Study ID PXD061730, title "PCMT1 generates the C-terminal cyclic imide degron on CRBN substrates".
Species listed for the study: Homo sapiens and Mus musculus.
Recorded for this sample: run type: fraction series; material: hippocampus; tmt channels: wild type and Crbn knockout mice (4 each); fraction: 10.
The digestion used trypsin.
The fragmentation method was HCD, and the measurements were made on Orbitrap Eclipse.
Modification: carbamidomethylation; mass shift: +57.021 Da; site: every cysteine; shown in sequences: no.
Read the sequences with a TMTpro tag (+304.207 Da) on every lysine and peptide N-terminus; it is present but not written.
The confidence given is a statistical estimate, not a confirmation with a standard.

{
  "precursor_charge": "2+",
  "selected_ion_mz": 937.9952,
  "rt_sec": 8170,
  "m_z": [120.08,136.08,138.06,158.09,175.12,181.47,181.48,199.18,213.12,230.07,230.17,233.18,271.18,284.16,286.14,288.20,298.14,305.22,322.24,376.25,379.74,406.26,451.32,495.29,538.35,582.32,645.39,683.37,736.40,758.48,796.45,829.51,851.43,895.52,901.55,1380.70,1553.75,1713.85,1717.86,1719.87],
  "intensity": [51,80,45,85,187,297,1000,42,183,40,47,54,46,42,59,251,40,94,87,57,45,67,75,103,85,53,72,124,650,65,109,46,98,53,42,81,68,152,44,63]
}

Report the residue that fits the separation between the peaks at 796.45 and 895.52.
Gap: 99.07 | Match: valine (V) | Residue mass: 99.07

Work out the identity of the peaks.
y(1)+ at 175.12; y(2)+ at 288.20; y(6)+ at 736.40; y(7)+ at 851.43; y(12)+ at 1380.70; b(1)+ at 495.29; b(2)+ at 582.32; b(3)+ at 683.37; b(4)+ at 796.45; b(5)+ at 895.52; y(1)-NH3+ at 158.09; y(2)-NH3+ at 271.18; int(GVE) at 286.14; immonium Y at 136.08; whole tag at 305.22

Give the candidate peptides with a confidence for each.
W[Trp->Kynurenin]STLVEDYGVELR (90%)

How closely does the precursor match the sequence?
Error in ppm: +0.6 (calculated m/z 937.9946).

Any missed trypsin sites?
Count: 0.

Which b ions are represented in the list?
b1, b2, b3, b4 and b5.